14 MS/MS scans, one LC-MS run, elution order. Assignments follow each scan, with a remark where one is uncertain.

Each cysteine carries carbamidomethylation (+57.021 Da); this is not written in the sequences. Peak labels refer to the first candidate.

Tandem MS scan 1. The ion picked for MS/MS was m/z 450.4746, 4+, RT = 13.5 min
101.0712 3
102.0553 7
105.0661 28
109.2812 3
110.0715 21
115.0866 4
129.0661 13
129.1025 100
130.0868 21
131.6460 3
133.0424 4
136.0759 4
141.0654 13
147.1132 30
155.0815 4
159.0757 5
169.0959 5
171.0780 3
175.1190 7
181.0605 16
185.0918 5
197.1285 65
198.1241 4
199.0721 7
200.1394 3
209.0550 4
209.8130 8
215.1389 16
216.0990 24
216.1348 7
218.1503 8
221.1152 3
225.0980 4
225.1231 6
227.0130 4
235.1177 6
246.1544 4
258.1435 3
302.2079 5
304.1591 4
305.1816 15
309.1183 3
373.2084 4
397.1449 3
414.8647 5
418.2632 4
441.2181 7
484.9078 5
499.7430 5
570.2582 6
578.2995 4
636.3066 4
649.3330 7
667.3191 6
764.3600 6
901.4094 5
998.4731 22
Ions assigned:
immonium Q	101.0712
a1	102.0553
immonium H	110.0715
y1-H2O	129.1025
y1-NH3	130.0868
immonium C(cam)	133.0424
y1	147.1132
y2-H2O	200.1394
a2	215.1389
internal-AGS	216.0990
y2	218.1503
b2-H2O	225.1231
y3	305.1816
y4	418.2632
b9-NH3(2+)	441.2181
y9(2+)	499.7430
y5	578.2995
y6	649.3330
y7	764.3600
y8	901.4094
y9	998.4731
Peptide matches:
1. ELSQAGSKPHDACLSAK	99%

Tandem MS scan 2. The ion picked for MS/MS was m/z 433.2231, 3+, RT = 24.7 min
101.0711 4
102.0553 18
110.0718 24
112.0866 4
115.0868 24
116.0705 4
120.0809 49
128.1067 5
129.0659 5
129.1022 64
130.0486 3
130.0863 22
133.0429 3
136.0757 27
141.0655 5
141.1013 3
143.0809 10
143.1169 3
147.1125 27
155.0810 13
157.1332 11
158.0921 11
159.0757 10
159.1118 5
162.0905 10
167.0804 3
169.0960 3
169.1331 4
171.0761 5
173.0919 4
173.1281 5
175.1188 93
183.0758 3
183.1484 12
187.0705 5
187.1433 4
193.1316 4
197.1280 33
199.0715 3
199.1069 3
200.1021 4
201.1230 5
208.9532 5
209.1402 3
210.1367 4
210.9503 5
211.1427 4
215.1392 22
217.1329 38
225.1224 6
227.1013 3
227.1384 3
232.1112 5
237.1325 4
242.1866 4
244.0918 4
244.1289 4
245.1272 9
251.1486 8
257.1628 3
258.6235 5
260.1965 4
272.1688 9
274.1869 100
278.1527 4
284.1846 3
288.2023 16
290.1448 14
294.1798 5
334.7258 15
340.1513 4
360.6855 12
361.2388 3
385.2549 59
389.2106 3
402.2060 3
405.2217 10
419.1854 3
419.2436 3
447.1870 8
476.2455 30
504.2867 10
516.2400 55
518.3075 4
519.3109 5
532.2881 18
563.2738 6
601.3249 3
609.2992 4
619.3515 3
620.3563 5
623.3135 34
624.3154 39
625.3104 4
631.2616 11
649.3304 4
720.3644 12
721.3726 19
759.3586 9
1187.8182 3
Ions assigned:
a1	102.0553
immonium H	110.0718
immonium R-NH3	112.0866
y1-NH3	158.0921
a2	173.0919
y1	175.1188
b2-H2O	183.0758
y3(2+)	193.1316
y2	288.2023
y3	385.2549
b5-H2O	532.2881
y5	601.3249
precursor(2+)	649.3304
Peptide matches:
1. EALHVM(ox)DTPIR	85%
2. none of these	15%

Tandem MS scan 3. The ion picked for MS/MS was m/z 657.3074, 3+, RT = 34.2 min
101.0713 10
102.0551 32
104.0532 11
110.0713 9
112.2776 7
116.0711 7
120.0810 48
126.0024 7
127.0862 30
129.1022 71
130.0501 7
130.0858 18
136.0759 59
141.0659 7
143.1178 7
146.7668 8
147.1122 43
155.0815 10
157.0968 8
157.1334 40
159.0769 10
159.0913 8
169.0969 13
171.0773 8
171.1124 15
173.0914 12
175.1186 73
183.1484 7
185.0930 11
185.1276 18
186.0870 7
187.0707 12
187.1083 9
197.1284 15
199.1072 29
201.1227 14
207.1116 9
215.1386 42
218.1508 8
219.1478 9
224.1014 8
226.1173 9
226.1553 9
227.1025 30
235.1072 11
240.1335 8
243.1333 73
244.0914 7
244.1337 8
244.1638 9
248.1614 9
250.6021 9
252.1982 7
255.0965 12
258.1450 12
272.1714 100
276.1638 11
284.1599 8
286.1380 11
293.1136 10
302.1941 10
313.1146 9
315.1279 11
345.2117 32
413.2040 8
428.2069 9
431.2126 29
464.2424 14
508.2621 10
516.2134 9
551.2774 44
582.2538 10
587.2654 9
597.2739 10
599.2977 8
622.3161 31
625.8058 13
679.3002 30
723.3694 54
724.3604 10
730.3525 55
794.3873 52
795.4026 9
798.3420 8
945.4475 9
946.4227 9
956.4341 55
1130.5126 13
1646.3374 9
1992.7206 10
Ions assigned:
immonium Q	101.0713
immonium M	104.0532
a2	159.0769
y1	175.1186
b2	187.0707
a3	258.1450
y2	276.1638
b3	286.1380
internal-ADQ	315.1279
y4	464.2424
y5	551.2774
b6-H2O	582.2538
y6	622.3161
y7	723.3694
y8	794.3873
Peptide matches:
1. ADVADQSVGTTMATASSTTR	90%

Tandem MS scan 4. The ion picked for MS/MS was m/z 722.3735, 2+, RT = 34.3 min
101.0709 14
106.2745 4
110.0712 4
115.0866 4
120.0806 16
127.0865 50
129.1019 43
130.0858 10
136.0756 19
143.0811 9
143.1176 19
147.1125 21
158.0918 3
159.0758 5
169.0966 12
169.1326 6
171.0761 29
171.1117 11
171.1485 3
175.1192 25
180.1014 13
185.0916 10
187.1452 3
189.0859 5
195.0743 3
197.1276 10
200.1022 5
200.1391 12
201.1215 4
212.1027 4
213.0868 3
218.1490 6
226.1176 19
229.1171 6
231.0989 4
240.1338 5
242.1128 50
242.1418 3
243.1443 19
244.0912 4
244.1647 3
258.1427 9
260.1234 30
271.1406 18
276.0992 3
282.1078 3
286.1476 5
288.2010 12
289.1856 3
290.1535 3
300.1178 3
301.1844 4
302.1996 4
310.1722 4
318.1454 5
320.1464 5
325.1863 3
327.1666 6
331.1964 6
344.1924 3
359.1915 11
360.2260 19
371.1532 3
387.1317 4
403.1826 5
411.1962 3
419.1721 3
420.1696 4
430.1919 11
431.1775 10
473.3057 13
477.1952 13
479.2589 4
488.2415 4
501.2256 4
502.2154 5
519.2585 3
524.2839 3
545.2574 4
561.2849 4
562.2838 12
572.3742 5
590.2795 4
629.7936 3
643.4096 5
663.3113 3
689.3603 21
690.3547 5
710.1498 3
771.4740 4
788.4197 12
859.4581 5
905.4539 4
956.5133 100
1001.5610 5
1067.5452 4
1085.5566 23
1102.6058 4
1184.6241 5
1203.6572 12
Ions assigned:
y1-NH3	158.0918
b2-H2O	171.0761
y1	175.1192
b2	189.0859
internal-SAV-H2O	240.1338
b3-H2O	242.1128
internal-SAV	258.1427
b3	260.1234
y2	288.2010
a4	331.1964
b4	359.1915
b5	488.2415
y6	689.3603
y7	788.4197
y8	859.4581
y9	956.5133
y10-H2O	1067.5452
y10	1085.5566
y11	1184.6241
Peptide matches:
1. TSAVEPAVSANELR	99%

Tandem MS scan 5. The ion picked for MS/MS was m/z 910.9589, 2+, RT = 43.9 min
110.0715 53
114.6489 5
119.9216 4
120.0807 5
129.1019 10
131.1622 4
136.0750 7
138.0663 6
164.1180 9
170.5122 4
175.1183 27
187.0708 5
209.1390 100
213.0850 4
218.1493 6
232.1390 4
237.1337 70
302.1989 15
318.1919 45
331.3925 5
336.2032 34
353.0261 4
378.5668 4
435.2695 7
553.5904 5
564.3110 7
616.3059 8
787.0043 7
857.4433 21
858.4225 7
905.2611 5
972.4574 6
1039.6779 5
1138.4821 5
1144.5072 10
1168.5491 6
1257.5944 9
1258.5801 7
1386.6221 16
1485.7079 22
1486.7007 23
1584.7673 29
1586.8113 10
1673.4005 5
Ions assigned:
immonium H	110.0715
y1	175.1183
internal-GE	187.0708
a2	209.1390
b2	237.1337
b3-H2O	318.1919
b3	336.2032
b4	435.2695
b5	564.3110
y6	616.3059
y8	857.4433
y9	972.4574
y11	1144.5072
y12	1257.5944
y13	1386.6221
y14	1485.7079
y14+i	1486.7007
y15	1584.7673
Peptide matches:
1. HVVVELGDDQLGPTGER	99%

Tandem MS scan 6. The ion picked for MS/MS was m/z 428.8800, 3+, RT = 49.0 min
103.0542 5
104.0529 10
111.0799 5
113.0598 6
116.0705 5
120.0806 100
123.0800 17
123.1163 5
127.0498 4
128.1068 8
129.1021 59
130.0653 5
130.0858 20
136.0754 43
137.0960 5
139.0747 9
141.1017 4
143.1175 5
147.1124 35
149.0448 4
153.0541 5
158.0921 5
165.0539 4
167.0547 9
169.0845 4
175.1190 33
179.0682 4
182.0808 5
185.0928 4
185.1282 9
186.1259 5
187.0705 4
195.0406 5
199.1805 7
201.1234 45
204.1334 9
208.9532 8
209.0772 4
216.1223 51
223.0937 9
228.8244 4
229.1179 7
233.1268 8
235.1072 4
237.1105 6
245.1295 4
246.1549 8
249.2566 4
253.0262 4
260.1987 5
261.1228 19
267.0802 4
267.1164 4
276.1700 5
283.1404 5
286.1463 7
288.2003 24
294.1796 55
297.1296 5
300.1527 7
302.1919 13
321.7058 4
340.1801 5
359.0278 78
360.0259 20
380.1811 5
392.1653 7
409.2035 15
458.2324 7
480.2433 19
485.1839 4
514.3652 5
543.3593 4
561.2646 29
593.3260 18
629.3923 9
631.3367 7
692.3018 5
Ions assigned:
immonium M	104.0529
immonium F	120.0806
y1-H2O	129.1021
y1-NH3	130.0858
immonium Y	136.0754
y1	147.1124
y2-H2O	276.1700
b3-H2O	283.1404
y2	294.1796
internal-IAD	300.1527
y3	409.2035
y4	480.2433
b5	561.2646
y5	593.3260
b6	692.3018
Peptide matches:
1. DGKPYMIADFK	99%

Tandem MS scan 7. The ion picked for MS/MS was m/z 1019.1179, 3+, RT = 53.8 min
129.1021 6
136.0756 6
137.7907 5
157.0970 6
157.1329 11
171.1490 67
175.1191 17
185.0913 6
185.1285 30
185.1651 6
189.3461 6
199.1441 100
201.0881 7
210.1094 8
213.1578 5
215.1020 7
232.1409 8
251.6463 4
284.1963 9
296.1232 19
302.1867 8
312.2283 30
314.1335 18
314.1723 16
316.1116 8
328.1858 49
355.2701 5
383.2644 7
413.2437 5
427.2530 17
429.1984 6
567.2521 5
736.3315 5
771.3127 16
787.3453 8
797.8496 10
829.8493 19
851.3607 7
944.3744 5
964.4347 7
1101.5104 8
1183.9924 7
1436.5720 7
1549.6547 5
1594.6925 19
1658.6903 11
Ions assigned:
internal-PS-CO	157.0970
internal-LA-CO	157.1329
a2	171.1490
y1	175.1191
internal-PS	185.0913
internal-LA	185.1285
internal-VL-CO	185.1651
b2	199.1441
internal-AE	201.0881
internal-VL	213.1578
y2	232.1409
internal-VLA	284.1963
internal-PSE-H2O	296.1232
b3	312.2283
internal-PSE	314.1335
internal-LAE	314.1723
internal-AED	316.1116
a4	355.2701
b4	383.2644
internal-LAED	429.1984
y6	736.3315
y14-CH4SO(2+)	797.8496
y14(2+)	829.8493
y7	851.3607
y16(2+)	944.3744
y8	964.4347
y9	1101.5104
y14-CH4SO	1594.6925
y14	1658.6903
Peptide matches:
1. VVLAEDPSEVENDPESEDHIDDEM(ox)LGR	90%

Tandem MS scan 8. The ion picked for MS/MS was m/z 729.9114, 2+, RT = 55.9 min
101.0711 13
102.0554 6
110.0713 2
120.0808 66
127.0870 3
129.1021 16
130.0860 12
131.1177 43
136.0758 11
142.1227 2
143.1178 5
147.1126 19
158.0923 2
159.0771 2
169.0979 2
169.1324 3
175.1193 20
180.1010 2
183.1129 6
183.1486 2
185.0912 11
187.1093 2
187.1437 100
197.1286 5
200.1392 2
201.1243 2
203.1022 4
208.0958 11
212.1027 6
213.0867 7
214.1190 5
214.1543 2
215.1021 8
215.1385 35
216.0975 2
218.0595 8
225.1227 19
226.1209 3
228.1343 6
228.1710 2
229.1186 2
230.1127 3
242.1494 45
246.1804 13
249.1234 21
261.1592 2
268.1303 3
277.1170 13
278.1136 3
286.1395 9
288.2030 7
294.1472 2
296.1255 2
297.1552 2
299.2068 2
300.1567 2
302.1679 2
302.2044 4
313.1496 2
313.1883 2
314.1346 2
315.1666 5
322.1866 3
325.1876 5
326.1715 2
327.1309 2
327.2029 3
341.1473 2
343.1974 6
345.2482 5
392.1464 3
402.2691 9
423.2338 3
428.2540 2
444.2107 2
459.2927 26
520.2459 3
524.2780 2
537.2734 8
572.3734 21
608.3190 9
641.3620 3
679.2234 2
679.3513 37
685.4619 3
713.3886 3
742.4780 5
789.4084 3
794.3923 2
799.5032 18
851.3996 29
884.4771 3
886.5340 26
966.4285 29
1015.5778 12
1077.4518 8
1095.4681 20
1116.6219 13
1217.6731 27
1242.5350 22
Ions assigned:
immonium Q	101.0711
immonium E	102.0554
y1-H2O	129.1021
y1-NH3	130.0860
y1	147.1126
internal-GGV	214.1190
a2	214.1543
b2-NH3	225.1227
internal-GGI	228.1343
y2-H2O	228.1710
b2	242.1494
y2	246.1804
internal-GGVV	313.1883
internal-SGGI	315.1666
b3-H2O	325.1876
b3-NH3	326.1715
internal-LGGV	327.2029
b3	343.1974
y3	345.2482
y4	402.2691
y5	459.2927
y6	572.3734
y7	685.4619
y8	742.4780
y9	799.5032
y10	886.5340
y11	1015.5778
y12	1116.6219
y13	1217.6731
Peptide matches:
1. LQTTESGGILGGVVK	99%

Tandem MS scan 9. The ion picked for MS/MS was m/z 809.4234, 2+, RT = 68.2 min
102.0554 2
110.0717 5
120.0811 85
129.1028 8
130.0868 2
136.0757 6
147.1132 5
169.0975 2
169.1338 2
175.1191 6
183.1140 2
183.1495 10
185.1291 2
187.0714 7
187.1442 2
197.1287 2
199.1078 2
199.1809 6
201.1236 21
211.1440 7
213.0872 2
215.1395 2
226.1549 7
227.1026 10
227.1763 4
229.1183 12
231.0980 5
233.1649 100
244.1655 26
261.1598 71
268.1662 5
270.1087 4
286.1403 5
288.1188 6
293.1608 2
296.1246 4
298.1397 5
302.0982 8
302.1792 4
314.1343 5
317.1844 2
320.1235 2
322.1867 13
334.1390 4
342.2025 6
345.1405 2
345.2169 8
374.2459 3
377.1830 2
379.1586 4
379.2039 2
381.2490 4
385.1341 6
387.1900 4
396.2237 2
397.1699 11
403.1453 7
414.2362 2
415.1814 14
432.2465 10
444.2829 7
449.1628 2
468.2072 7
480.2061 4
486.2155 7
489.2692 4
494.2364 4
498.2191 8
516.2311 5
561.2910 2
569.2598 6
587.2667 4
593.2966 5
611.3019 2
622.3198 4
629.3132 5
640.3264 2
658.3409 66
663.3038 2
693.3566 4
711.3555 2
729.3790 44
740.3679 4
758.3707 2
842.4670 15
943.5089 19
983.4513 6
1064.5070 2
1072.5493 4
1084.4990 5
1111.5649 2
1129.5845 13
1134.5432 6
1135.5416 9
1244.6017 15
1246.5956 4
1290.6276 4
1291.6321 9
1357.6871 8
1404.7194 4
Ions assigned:
immonium E	102.0554
immonium F	120.0811
y1-H2O	129.1028
y1-NH3	130.0868
y1	147.1132
internal-AP	169.0975
internal-IA	185.1291
internal-GE	187.0714
internal-TI-CO	187.1442
internal-TI-H2O	197.1287
internal-TP	199.1078
internal-LL-CO	199.1809
internal-LD-CO	201.1236
internal-ET-H2O	213.0872
internal-TI	215.1395
y2-H2O	226.1549
internal-PE	227.1026
internal-LL	227.1763
internal-LD	229.1183
internal-ET	231.0980
a2	233.1649
y2	244.1655
b2	261.1598
internal-GET-H2O	270.1087
internal-LDG	286.1403
internal-GET	288.1188
internal-PES-H2O	296.1246
internal-APE	298.1397
internal-DGE	302.0982
internal-PES	314.1343
internal-LLD	342.2025
y3	345.2169
b3	374.2459
internal-DGET	403.1453
y4-H2O	414.2362
internal-LDGE	415.1814
y4	432.2465
b4	489.2692
y5	561.2910
y6-H2O	640.3264
y6	658.3409
y7	729.3790
b7-H2O	758.3707
y8	842.4670
y9	943.5089
y10	1072.5493
y11-H2O	1111.5649
y11	1129.5845
y12	1244.6017
y13	1357.6871
Peptide matches:
1. FLLDGETIAPESTPK	99%

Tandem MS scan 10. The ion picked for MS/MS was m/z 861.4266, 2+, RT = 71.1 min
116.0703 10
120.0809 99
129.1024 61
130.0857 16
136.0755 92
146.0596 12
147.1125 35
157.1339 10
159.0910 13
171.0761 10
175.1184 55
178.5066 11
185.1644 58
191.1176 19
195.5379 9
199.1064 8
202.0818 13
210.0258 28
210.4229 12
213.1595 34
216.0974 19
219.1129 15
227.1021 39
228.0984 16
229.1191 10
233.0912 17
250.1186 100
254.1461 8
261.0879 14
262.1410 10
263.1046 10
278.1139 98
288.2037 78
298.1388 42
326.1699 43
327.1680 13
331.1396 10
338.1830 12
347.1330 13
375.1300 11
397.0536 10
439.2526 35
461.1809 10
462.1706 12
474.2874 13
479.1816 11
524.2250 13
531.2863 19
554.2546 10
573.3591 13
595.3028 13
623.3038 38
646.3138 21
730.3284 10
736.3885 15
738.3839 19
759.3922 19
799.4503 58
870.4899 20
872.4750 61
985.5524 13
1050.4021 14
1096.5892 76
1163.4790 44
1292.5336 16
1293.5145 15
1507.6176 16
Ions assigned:
immonium F	120.0809
y1-H2O	129.1024
y1-NH3	130.0857
immonium Y	136.0755
y1	147.1125
a2	250.1186
b2-NH3	261.0879
y2	262.1410
b2	278.1139
internal-PEA	298.1388
internal-PEV	326.1699
b3-NH3	375.1300
internal-PEVL	439.2526
b4-H2O	461.1809
b4-NH3	462.1706
y4	474.2874
b4	479.1816
y5	573.3591
internal-PEAPEV	623.3038
y7	799.4503
y8	870.4899
y10	1096.5892
Peptide matches:
1. NYNSFPEAPEVLVDK	99%

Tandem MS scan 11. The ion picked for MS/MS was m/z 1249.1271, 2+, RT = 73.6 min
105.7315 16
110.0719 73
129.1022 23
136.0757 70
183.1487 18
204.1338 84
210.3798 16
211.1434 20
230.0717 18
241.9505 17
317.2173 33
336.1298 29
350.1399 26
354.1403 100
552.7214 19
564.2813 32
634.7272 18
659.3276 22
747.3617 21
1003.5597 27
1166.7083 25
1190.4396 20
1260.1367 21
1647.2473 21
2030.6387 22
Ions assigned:
immonium H	110.0719
y1-H2O	129.1022
immonium Y	136.0757
internal-PI-CO	183.1487
y2	204.1338
internal-PI	211.1434
y3	317.2173
b3-H2O	336.1298
b3	354.1403
b5	564.2813
b10	1003.5597
Peptide matches:
1. ESHPILGGVIEGNTYDAAGVEAIGK	60%
2. none of these	40%

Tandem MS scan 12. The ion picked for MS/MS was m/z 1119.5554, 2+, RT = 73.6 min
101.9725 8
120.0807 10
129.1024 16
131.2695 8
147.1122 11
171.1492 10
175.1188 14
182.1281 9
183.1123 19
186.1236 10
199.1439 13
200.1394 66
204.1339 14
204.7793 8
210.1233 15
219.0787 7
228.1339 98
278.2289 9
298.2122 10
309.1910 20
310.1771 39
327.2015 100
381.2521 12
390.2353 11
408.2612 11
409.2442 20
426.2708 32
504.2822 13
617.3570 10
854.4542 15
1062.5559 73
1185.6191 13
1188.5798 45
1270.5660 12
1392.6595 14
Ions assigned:
immonium F	120.0807
y1-H2O	129.1024
y1	147.1122
internal-VV-CO	171.1492
y2-H2O	186.1236
internal-VV	199.1439
a2	200.1394
y2	204.1339
b2-H2O	210.1233
b2	228.1339
internal-VVV	298.2122
b3-H2O	309.1910
b3-NH3	310.1771
b3	327.2015
y4	390.2353
b4-H2O	408.2612
b4-NH3	409.2442
b4	426.2708
y5	504.2822
y6	617.3570
y10	1062.5559
y14	1392.6595
Peptide matches:
1. QVVVVSSM(ox)GGTDPSNFLNSVGK	90%

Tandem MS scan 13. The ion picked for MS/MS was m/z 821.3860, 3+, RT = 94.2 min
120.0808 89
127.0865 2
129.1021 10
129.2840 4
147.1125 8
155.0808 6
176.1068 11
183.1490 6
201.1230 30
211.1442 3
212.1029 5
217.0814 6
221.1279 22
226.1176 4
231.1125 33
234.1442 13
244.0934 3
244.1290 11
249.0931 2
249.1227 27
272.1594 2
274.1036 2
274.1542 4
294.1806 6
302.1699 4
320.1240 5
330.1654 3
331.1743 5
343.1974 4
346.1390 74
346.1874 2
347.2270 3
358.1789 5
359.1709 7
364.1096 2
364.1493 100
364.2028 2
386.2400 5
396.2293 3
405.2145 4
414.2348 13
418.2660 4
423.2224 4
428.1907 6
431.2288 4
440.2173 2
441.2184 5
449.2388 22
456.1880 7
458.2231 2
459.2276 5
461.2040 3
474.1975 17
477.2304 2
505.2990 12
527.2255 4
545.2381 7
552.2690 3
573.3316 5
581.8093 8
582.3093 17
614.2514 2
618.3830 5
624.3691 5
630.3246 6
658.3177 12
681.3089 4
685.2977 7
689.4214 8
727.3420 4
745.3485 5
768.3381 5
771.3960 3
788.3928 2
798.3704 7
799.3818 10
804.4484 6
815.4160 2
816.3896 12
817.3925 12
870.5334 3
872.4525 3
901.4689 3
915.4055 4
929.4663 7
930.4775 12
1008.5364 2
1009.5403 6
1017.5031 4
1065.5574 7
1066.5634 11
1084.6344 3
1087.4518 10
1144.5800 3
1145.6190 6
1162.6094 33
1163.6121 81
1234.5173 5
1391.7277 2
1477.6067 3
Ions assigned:
immonium F	120.0808
y1-H2O	129.1021
y1	147.1125
b2-H2O	226.1176
b2	244.1290
y2	294.1806
a4	386.2400
y3-H2O	405.2145
b4	414.2348
y3	423.2224
y4	552.2690
b6	624.3691
y5	681.3089
y6	768.3381
b8	872.4525
y7	915.4055
y9	1087.4518
y10	1234.5173
y12	1477.6067
Peptide matches:
1. KDAVPLM(ox)TLNEFGDFSEEEFK	99%
Probable second peptide in the scan: FTDIPGGFDALSAISK [z=2] - y2 234.1442, b2 249.1227, y3 347.2270, b3 364.1493, y4 418.2660, b4 477.2304, y5 505.2990, y6 618.3830, y7 689.4214, y8 804.4484, y10 1008.5364, y11 1065.5574, y12 1162.6094

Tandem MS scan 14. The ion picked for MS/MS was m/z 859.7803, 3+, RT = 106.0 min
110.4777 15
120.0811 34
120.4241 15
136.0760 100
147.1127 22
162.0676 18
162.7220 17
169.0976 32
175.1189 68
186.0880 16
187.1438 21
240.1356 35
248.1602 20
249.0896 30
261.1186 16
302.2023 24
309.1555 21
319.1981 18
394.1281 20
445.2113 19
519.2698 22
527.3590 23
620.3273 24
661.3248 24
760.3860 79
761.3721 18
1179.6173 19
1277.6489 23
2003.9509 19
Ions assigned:
y1	147.1127
internal-PAA	240.1356
y2	248.1602
b2	249.0896
y3	319.1981
y5	519.2698
y6	620.3273
b6	661.3248
b7	760.3860
y12	1277.6489
Peptide matches:
1. TM(ox)LDALVPAASTLVETQSLTEAATK	90%

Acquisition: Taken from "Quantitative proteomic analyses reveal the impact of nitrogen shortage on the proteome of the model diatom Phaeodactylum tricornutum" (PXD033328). The sample under study is from Phaeodactylum tricornutum. Recorded for this sample: strain: Pt1 CCMP2561; material: cells; time: 7 days. The digest was prepared with trypsin. The instrument was Q Exactive HF, and the fragmentation method was HCD.